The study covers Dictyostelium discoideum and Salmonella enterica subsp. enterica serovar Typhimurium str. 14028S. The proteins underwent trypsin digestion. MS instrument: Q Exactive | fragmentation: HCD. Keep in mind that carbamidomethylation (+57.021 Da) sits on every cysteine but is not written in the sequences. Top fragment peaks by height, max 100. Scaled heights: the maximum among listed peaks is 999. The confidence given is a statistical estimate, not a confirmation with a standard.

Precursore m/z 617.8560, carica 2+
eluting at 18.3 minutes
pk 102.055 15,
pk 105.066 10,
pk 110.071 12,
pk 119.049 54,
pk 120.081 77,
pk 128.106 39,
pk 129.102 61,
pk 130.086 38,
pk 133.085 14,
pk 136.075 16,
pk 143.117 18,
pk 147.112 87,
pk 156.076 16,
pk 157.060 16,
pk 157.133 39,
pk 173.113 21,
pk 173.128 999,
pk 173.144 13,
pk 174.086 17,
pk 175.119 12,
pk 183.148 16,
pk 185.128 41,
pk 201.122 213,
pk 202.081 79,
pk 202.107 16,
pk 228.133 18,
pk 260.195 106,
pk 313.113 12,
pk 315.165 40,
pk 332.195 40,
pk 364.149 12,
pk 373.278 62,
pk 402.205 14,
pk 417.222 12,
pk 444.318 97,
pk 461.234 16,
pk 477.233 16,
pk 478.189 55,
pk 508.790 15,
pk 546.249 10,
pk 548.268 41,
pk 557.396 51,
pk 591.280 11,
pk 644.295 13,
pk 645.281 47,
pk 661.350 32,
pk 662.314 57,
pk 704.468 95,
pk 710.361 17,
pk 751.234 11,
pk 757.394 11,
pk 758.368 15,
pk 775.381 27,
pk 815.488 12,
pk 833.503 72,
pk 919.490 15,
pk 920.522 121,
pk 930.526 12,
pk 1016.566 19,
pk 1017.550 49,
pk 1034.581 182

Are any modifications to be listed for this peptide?
Nope.

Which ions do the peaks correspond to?
y1 +K (147.112), y2 +L (260.195), y3 +I (373.278), y4 +A (444.318), y5 +I (557.396), y6 +F (704.468), y7 +E (833.503), y9 +NS (1034.581), b2 +SI (201.122), b3 +N (315.165), y1-H2O (129.102), y1-NH3 (130.086), y9-H2O (1016.566), y9-NH3 (1017.550), y9-H2O^2+ (508.790), a2 (173.128), int IA-CO (157.133), int NS-CO (174.086), int IA (185.128), int NS (202.081), int IN (228.133), int FIA (332.195), int SEF (364.149), int EFIA (461.234), int SEFI (477.233), int NSEF (478.189), imm(E) (102.055), imm(F) (120.081)

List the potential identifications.
SINSEFIAILK (confidence 0.99)

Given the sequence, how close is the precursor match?
The m/z should be 617.8557 in theory, so the error is +0.5 ppm.